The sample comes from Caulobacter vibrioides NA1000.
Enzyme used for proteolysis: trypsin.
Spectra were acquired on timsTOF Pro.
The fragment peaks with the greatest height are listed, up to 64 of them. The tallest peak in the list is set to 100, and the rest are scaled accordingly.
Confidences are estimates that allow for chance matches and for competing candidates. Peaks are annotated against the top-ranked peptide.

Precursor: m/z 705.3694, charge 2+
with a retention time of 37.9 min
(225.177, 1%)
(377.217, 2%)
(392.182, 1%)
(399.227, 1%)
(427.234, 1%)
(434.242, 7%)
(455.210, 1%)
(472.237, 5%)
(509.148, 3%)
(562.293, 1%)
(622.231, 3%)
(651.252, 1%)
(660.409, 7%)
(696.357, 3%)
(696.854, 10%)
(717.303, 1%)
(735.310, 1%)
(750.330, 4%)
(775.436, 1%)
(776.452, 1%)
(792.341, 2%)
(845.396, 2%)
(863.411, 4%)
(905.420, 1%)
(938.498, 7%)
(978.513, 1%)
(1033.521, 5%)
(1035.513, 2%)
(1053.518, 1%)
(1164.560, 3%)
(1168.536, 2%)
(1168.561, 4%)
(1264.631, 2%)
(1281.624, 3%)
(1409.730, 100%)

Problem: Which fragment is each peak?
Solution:
- 377.217: y3
- 434.242: y4
- 660.409: y6
- 775.436: y7
- 938.498: y8
- 1053.518: y9
- 1168.561: y10
- 1281.624: y11
- 472.237: b4
- 750.330: b6
- 863.411: b7
- 1033.521: b9
- 1164.560: b10
- 1035.513: y9-H2O
- 1264.631: y11-NH3
- 455.210: b4-NH3
- 845.396: b7-H2O
- 696.357: precursor-H2O++
- 696.854: precursor-NH3++
- 1409.730: precursor
- 392.182: int. YDL
- 509.148: int. DDYD

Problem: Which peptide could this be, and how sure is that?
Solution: KLDDYDLIGMVK 99%